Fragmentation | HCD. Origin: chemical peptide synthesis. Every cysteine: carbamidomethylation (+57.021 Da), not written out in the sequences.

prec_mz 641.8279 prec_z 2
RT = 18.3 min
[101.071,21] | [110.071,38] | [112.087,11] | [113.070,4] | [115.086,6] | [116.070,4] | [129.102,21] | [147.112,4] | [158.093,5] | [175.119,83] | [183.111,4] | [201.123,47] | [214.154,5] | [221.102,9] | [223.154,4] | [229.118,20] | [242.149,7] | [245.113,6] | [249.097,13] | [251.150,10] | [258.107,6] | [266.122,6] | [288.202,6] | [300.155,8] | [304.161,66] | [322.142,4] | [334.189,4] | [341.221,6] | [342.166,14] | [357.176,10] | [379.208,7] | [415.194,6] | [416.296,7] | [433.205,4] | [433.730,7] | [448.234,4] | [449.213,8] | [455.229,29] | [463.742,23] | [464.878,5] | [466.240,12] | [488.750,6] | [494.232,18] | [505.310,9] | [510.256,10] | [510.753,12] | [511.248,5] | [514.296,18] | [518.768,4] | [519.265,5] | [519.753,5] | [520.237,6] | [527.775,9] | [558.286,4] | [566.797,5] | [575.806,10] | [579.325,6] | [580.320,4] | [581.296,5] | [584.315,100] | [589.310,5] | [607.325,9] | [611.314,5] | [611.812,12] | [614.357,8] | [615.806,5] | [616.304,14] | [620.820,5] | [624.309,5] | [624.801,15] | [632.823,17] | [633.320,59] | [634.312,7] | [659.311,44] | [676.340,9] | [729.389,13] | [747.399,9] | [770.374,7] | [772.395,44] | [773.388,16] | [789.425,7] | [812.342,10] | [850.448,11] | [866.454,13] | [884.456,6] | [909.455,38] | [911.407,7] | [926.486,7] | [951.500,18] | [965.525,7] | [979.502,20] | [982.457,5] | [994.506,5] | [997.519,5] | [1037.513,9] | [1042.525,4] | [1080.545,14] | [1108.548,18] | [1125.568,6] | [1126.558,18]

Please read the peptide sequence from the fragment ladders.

The neutral mass is 1281.641 Da for the 2+ precursor at m/z 641.8279.

The y ladder begins at 19.018 (water plus a proton) and is read from the C-terminus:
y1 175.119: +156.101 = R
y2 304.161: +129.042 = E
y3 433.205: +129.044 = E
y4 589.310: +156.105 = R
y5 676.340: +87.030 = S
y6 789.425: +113.085 = L/I
y7 926.486: +137.061 = H
How far from the last y ion to MH+? 356.16 = residues left unassigned

From the N-terminus, the b series, with one proton (1.007) as its origin:
b2 229.118: +228.111 = possibly D + L/I, or E + V, or M + P (order not shown)
b3 357.176: +128.058 = Q
b4 494.232: +137.056 = H
b5 607.325: +113.093 = L/I
b7 850.448: +243.123 = possibly D + K, or R + S (order not shown)
b8 979.502: +129.054 = E
b9 1108.548: +129.046 = E
From the last b ion to the whole peptide (MH+ - H2O): 156.09 = R

Result: <gap 228.111>QHLSREER, incomplete where a mass is shown. L = Leu or Ile.

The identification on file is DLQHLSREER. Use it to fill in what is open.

DL weighs 228.111, for the gap of 228.111.
Whole peptide: calculated 1281.643 Da, measured 1281.641.

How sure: very high
Peak annotations:
101.07,immonium Q
110.07,immonium H
112.09,immonium R-NH3
158.09,y1-NH3+
175.12,y1+
201.12,a2+
214.15,internal LQ-CO
223.15,internal HL-CO
229.12,b2+
242.15,internal LQ
251.15,internal HL
304.16,y2+
357.18,b3+
379.21,internal LQH
415.19,y3-H2O+
433.21,y3+
455.23,y7-NH3++
463.74,y7++
466.24,a4+
494.23,b4+
518.77,y8-H2O++
519.27,y8-NH3++
527.78,y8++
575.81,y9-NH3++
579.33,a5+
584.32,y9++
589.31,y4+
607.33,b5+
632.82,precursor-H2O++
633.32,precursor-NH3++
659.31,y5-NH3+
676.34,y5+
772.40,y6-NH3+
789.43,y6+
850.45,b7+
909.46,y7-NH3+
926.49,y7+
951.50,a8+
979.50,b8+
1037.51,y8-NH3+
1080.55,a9+
1108.55,b9+